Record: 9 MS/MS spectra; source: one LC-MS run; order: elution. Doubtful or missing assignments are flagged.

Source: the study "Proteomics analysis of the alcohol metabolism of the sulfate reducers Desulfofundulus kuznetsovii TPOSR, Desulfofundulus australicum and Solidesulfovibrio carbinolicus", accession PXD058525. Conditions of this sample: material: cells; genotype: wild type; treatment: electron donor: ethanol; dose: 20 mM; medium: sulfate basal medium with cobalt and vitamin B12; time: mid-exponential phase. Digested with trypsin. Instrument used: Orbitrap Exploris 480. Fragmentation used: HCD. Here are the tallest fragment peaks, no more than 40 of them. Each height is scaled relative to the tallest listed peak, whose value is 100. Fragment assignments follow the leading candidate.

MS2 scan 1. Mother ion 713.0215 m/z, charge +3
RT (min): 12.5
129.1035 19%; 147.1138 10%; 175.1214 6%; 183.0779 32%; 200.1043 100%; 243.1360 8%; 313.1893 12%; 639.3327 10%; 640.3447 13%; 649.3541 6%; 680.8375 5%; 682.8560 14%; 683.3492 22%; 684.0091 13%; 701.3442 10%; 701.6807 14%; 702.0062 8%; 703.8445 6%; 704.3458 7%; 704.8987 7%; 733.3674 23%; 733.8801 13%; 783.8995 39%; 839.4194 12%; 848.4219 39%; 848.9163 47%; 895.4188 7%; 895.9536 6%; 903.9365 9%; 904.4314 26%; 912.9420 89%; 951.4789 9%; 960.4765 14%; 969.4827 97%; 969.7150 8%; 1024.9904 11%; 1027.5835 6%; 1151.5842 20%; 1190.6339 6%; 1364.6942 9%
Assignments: no assignments
First choice: unassigned

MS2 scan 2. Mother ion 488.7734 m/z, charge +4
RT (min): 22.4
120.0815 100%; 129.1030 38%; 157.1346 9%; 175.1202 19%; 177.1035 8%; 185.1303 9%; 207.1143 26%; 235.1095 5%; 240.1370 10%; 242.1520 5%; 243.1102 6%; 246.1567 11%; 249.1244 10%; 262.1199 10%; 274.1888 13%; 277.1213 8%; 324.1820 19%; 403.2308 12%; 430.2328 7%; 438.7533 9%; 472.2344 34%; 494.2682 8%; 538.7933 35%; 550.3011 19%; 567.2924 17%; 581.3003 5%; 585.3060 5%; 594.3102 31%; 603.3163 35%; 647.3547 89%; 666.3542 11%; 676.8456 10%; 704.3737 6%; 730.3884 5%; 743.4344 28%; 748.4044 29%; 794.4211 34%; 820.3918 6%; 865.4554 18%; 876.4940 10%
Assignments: no assignments
First choice: unidentified

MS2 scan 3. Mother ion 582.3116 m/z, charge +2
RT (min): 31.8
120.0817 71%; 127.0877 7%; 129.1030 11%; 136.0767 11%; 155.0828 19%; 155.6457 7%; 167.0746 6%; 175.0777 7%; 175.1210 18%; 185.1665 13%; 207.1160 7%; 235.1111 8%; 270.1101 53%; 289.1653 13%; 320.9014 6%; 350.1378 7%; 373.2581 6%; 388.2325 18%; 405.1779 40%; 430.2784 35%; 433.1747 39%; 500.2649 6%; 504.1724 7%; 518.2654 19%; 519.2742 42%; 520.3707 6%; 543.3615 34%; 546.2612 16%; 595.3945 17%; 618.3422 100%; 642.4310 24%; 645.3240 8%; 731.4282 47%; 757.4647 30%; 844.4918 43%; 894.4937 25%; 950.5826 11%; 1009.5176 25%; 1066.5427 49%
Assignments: 175.1210 y_1 +R | 373.2581 y_3 +VV | 430.2784 y_4 +G | 543.3615 y_5 +L | 642.4310 y_6 +V | 757.4647 y_7 +D | 844.4918 y_8 +S | 504.1724 b_5-H2O | 350.1378 int(DFS) | 120.0817 F immonium
First choice: GDFSDVLGVVR
ID confidence: very high, 99%
Also possible: none
Monoisotopic mass: 1162.5982 Da
Bond coverage: 7 of 10

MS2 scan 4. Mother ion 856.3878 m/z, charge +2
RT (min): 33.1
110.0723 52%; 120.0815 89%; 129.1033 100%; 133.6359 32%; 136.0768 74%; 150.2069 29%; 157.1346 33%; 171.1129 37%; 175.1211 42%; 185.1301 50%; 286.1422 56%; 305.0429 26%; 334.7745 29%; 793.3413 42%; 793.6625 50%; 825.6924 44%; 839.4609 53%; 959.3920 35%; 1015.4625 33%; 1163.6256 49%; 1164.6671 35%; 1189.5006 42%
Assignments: no assignments
First choice: not identified

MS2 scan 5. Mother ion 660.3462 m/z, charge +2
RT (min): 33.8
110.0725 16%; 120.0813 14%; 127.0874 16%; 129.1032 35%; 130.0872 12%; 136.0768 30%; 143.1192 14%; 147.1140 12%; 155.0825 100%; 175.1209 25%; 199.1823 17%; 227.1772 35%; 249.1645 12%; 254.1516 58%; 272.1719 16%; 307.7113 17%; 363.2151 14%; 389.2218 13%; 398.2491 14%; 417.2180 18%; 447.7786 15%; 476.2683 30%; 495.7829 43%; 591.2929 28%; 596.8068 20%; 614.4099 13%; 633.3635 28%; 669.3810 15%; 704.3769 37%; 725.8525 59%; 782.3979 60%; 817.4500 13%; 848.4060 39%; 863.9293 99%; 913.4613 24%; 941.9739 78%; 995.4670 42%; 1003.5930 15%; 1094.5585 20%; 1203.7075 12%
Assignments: no assignments
First choice: no peptide assigned

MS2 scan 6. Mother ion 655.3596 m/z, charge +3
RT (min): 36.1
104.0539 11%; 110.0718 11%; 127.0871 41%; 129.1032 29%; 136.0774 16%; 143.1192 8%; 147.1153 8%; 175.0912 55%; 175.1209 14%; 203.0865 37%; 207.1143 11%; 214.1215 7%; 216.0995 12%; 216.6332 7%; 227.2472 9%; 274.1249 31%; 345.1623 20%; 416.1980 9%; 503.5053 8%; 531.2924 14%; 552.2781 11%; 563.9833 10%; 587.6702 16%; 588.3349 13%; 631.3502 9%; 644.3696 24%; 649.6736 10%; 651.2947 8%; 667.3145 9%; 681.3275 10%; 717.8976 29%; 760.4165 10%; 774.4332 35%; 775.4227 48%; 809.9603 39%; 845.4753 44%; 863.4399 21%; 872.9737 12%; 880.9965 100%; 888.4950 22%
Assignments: no assignments
First choice: unassigned

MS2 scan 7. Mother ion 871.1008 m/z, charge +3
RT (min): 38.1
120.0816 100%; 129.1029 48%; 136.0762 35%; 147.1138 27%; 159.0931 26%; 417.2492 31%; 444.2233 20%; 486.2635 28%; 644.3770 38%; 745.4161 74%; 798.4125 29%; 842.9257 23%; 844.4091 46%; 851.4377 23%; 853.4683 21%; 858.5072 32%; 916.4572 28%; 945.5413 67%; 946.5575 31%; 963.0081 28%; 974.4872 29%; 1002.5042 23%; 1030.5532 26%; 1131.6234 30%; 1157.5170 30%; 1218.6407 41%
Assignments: 417.2492 y_3 +IER | 644.3770 y_5 +NL | 745.4161 y_6 +T | 858.5072 y_7 +L | 945.5413 y_8 +S | 1218.6407 y_11 +SGE | 120.0816 F immonium
First choice: IGEDVSVASGETTFSGESLTNLIER
ID confidence: high, 90%
Also possible: none
Monoisotopic mass: 2610.2661 Da
Bond coverage: 6 of 24

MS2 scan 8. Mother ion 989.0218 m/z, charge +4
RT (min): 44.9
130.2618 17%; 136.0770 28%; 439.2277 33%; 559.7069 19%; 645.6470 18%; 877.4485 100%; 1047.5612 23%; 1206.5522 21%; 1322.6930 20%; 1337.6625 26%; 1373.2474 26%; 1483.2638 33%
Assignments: 877.4485 y_7 | 439.2277 y_7²⁺ | 1047.5612 y_9 +GL | 1322.6930 b_24²⁺ | 136.0770 Y immonium
First choice: LLDAGIYAAWYGLDHRHPALLPEAVYGLPELYAER
ID confidence: low, 60%
Also possible: none

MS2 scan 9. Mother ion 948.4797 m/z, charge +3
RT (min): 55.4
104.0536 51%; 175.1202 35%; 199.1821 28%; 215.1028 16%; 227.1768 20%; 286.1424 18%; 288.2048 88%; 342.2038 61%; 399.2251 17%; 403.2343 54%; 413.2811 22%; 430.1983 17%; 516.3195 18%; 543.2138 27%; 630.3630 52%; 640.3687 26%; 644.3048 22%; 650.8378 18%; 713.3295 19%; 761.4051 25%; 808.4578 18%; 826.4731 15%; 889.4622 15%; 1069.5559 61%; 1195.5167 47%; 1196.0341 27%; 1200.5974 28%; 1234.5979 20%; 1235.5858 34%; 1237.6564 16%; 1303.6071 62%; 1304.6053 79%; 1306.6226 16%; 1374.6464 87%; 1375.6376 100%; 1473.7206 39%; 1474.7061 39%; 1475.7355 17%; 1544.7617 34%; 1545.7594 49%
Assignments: no assignments
First choice: unassigned